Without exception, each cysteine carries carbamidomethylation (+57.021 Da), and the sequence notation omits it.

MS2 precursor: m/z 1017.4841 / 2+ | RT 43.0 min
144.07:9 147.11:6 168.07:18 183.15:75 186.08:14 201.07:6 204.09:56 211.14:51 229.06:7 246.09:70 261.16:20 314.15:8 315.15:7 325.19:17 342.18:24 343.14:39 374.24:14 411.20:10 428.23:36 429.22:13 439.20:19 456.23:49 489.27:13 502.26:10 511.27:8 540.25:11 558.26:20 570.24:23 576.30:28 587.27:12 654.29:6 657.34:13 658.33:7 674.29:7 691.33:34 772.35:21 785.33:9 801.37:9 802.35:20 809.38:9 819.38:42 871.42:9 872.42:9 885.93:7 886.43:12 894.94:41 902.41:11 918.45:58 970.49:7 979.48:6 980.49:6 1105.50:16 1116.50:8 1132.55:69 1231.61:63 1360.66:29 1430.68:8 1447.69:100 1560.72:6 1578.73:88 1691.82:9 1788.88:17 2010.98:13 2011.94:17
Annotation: 147.11: y1 +K; 261.16: y2 +N; 374.24: y3 +L; 489.27: y4 +D; 576.30: y5 +S; 691.33: y6 +D; 819.38: y7 +Q; 918.45: y8 +V; 1132.55: y10 +DV; 1231.61: y11 +V; 1360.66: y12 +E; 1447.69: y13 +S; 1578.73: y14 +M; 1691.82: y15 +I; 894.94: y16²⁺ +P; 246.09: b2 +MN; 343.14: b3 +P; 456.23: b4 +I; 587.27: b5 +M; 674.29: b6 +S; 902.41: b8 +EV; 1116.50: b10 +DV; 801.37: y7-H2O; 802.35: y7-NH3; 1430.68: y13-NH3; 1560.72: y14-H2O; 885.93: y16-H2O²⁺; 886.43: y16-NH3²⁺; 229.06: b2-NH3; 439.20: b4-NH3; 570.24: b5-NH3; 785.33: b7-H2O; 315.15: a3; 428.23: a4; 183.15: PI-CO internal; 211.14: PI internal; 325.19: NPI internal; 342.18: PIM internal; 558.26: PIMSE internal
ID: MNPIMSEVDVVQDSDLNK 99%
Formula: C84H140N22O32S2
Calculated mass: 2032.9445 Da
Mass error: +4.5 ppm
Explained intensity: 78%
Bonds covered: 15 of 17
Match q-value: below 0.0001
Source protein: DUF3456 domain-containing protein (NEZAVI_LOCUS12350, A0A9P0HJL0)
Location: 138-155
Protein's organism: Nezara viridula
Measured neutral mass: 2032.954 Da

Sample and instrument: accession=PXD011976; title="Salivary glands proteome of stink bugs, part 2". Organism(s): Nezara viridula. The sample: material: salivary glands; sex and stage: mature female; extract: soluble protein extract, trypsin digest. The peptides come from proteins digested with trypsin. Spectra were acquired on Q Exactive Plus.